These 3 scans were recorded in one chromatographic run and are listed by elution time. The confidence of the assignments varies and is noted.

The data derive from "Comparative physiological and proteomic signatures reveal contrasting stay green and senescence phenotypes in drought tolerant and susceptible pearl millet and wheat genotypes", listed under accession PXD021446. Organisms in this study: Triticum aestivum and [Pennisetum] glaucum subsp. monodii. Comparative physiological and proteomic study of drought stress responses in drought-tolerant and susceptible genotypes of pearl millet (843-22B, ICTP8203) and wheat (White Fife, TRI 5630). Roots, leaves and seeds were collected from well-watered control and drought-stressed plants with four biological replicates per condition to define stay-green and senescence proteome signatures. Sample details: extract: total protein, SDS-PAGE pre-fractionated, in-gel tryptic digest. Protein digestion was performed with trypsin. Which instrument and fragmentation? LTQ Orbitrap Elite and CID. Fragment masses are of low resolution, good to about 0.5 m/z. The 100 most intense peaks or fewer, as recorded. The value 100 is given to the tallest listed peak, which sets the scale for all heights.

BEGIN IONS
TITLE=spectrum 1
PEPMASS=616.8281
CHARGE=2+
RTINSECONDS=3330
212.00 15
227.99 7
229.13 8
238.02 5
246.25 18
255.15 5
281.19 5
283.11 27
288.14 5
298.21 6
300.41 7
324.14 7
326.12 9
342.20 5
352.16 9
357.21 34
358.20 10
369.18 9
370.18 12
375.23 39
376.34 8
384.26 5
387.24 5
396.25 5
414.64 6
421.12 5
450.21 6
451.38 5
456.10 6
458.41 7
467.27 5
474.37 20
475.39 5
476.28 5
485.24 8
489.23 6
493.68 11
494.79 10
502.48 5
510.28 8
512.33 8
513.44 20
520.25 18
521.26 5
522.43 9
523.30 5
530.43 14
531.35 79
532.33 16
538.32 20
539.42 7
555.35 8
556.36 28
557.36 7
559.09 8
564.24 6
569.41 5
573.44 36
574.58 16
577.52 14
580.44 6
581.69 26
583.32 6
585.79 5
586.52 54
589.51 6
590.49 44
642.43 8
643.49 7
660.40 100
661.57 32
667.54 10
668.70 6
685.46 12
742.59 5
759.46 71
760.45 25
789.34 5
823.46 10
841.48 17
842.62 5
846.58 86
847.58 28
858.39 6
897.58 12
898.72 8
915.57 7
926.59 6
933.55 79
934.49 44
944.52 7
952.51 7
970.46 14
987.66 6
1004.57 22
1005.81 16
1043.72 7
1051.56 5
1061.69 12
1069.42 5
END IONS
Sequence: K[+43.0058]GASSVEGVEVK
Certainty: 0.55
Could also be: [+43.0058]-KGASSVEGVEVK - 0.35
The doubt is over which residue is modified.
Measured neutral mass: 1231.642 Da
Assignments (first sequence): 246.25 [y2]; 283.11 [b3-NH3]; 369.18 [b4-H2O]; 370.18 [b4-NH3]; 375.23 [y3]; 376.34 [y3 13C]; 387.24 [b4]; 467.27 [y9 2+]; 474.37 [y4 or b5]; 531.35 [y5]; 532.33 [y5 13C]; 555.35 [b6-H2O]; 556.36 [b6-NH3]; 557.36 [b6-NH3 13C]; 573.44 [b6]; 574.58 [b6 13C]; 642.43 [y6-H2O]; 660.40 [y6]; 661.57 [y6 13C]; 685.46 [b7-NH3]; 759.46 [y7]; 760.45 [y7 13C]; 841.48 [b9-NH3]; 842.62 [b9-NH3 13C]; 846.58 [y8]; 847.58 [y8 13C]; 858.39 [b9]; 915.57 [y9-H2O]; 933.55 [y9]; 934.49 [y9 13C]; 970.46 [b10-NH3]; 1004.57 [y10]; 1061.69 [y11]

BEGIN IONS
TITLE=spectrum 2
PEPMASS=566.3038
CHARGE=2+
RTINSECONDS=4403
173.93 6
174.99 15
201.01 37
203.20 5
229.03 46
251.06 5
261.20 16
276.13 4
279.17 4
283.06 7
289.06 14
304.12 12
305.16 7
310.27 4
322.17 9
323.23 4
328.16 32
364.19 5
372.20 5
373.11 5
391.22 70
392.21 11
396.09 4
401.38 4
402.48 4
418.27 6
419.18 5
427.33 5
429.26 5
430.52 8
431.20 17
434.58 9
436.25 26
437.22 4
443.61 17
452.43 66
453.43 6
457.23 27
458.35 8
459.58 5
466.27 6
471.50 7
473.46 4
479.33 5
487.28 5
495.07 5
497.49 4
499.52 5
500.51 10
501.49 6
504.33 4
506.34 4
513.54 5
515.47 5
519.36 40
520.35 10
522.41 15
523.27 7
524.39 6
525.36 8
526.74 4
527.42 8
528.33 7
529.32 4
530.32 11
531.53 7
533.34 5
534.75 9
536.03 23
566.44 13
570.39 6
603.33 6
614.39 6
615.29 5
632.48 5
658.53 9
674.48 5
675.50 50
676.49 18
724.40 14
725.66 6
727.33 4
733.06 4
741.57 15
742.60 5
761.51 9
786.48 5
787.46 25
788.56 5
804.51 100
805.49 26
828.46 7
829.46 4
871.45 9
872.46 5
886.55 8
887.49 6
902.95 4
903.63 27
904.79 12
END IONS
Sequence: DLVELK[+43.0058]SER
Certainty: 0.75
Could also be: none
Measured neutral mass: 1130.593 Da
Assignments: 174.99 [y1]; 201.01 [a2]; 229.03 [b2]; 304.12 [y2]; 310.27 [b3-H2O]; 328.16 [b3]; 391.22 [y3]; 392.21 [y3 13C]; 452.43 [y7 2+]; 457.23 [b4]; 458.35 [b4 13C]; 570.39 [b5]; 675.50 [y5]; 676.49 [y5 13C]; 724.40 [b6-NH3]; 741.57 [b6]; 742.60 [b6 13C]; 786.48 [y6-H2O]; 787.46 [y6-NH3]; 788.56 [y6-NH3 13C]; 804.51 [y6]; 805.49 [y6 13C]; 828.46 [b7]; 829.46 [b7 13C]; 886.55 [y7-NH3]; 887.49 [y7-NH3 13C]; 903.63 [y7]; 904.79 [y7 13C]

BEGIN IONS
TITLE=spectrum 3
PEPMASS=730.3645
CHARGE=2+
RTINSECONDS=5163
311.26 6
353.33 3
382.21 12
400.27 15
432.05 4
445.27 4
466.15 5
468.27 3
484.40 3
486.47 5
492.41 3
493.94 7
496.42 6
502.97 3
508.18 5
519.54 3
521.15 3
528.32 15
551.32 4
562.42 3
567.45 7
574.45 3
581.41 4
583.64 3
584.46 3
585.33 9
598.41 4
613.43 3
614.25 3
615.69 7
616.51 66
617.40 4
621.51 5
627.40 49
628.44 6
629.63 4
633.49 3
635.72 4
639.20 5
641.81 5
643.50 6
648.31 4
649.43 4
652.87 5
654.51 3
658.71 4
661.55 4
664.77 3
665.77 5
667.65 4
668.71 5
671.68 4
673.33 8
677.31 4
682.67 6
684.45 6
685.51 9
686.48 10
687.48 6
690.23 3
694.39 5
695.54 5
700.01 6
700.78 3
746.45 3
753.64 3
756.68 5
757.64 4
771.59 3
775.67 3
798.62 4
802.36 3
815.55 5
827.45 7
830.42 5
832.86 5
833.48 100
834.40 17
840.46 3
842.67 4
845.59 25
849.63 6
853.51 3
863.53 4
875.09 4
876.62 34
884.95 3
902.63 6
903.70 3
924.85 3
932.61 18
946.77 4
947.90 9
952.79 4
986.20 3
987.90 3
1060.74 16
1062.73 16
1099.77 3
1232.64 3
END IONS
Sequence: [+43.0058]-AITAQVPDIM[+15.9949]GER
Certainty: 0.90
Could also be: none
PTMs: carbamylation on the N-terminus and oxidation on M10 | Calculated monoisotopic mass: 1458.7137 Da | Measured neutral mass: 1458.714 Da
Assignments: 311.26 [b3-H2O]; 382.21 [b4-H2O]; 400.27 [b4]; 508.18 [y4]; 528.32 [b5]; 621.51 [y5]; 627.40 [b6]; 628.44 [b6 13C]; 833.48 [y7]; 834.40 [y7 13C]; 932.61 [y8]; 1060.74 [y9]; 1232.64 [y11]